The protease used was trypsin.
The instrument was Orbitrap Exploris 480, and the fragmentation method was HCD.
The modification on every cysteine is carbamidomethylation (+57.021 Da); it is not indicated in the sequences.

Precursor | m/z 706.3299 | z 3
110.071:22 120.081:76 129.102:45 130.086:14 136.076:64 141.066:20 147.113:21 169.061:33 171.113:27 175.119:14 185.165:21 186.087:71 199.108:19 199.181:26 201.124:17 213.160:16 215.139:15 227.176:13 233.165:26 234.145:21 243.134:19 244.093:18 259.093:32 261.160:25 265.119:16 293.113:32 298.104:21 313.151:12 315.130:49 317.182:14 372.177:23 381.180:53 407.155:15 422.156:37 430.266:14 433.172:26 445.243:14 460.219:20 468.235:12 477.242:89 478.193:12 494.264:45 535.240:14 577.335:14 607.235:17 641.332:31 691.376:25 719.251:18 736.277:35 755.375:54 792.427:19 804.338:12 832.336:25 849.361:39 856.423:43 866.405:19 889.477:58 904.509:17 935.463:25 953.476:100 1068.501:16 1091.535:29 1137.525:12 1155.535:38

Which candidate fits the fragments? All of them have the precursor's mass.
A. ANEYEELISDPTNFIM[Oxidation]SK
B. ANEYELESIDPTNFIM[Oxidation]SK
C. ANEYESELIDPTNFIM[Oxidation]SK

A (ANEYEELISDPTNFIM[Oxidation]SK). Series b and y, matched ions: 17 for A, 15 for B and 14 for C.

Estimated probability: 99%
Annotated peaks: y1+ = 147.113, y2+ = 234.145, y3+ = 381.180, y4+ = 494.264, y5+ = 641.332, y6+ = 755.375, y7+ = 856.423, y8+ = 953.476, y8++ = 477.242, y9+ = 1068.501, y10+ = 1155.535, b2+ = 186.087, b3+ = 315.130, b4+ = 478.193, b5+ = 607.235, b6+ = 736.277, b7+ = 849.361, y1-H2O+ = 129.102, y1-NH3+ = 130.086, y3-CH4SO+ = 317.182, y4-CH4SO+ = 430.266, y5-CH4SO+ = 577.335, y6-CH4SO+ = 691.376, y7-CH4SO+ = 792.427, y8-CH4SO+ = 889.477, y8-H2O+ = 935.463, y8-CH4SO++ = 445.243, y8-H2O++ = 468.235, y10-CH4SO+ = 1091.535, y10-H2O+ = 1137.525, b2-NH3+ = 169.061, b3-NH3+ = 298.104, b6-NH3+ = 719.251, b7-NH3+ = 832.336, int(PT-CO) = 171.113, int(PT) = 199.108, int(LI-CO) = 199.181, int(IS) = 201.124, int(EL-CO) = 215.139, int(LI) = 227.176, int(FI-CO) = 233.165, int(EL) = 243.134, int(NE) = 244.093, int(EE) = 259.093, int(FI) = 261.160, int(EY-CO) = 265.119, int(EY) = 293.113, int(PTN) = 313.151, int(EEL) = 372.177, int(NEY) = 407.155, int(EYE) = 422.156, int(PTNF) = 460.219, int(YEEL) = 535.240, imm F = 120.081, imm Y = 136.076